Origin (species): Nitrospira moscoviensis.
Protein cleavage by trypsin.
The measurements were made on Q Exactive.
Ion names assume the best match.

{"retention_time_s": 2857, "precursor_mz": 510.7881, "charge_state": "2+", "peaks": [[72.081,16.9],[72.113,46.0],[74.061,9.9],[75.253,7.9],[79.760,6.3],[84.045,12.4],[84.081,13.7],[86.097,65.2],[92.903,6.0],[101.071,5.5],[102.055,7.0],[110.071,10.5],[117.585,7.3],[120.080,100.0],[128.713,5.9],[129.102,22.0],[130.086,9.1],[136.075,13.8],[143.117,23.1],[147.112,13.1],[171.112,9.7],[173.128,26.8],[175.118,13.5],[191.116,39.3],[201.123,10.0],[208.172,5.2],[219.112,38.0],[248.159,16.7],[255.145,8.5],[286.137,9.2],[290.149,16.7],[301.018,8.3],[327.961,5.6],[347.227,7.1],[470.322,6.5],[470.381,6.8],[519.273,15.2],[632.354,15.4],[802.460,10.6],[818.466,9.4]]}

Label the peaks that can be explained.
147.11 is y1; 248.16 is y2; 347.23 is y3; 519.27 is y5; 632.35 is y6; 802.46 is y8; 219.11 is b2; 290.15 is b3; 129.10 is y1-18; 130.09 is y1-17; 191.12 is a2; 143.12 is AV-28 internal; 171.11 is AV internal; 173.13 is VT-28 internal; 201.12 is VT internal; 286.14 is LGD internal; 72.08 is V immonium; 74.06 is T immonium; 84.08 is K-17 immonium; 86.10 is L/I immonium; 120.08 is F immonium

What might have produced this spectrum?
FAAVLGDVTK (firm, 99%)

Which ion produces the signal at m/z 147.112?
m/z 147.112: y1, the last residue (K), charge 1+.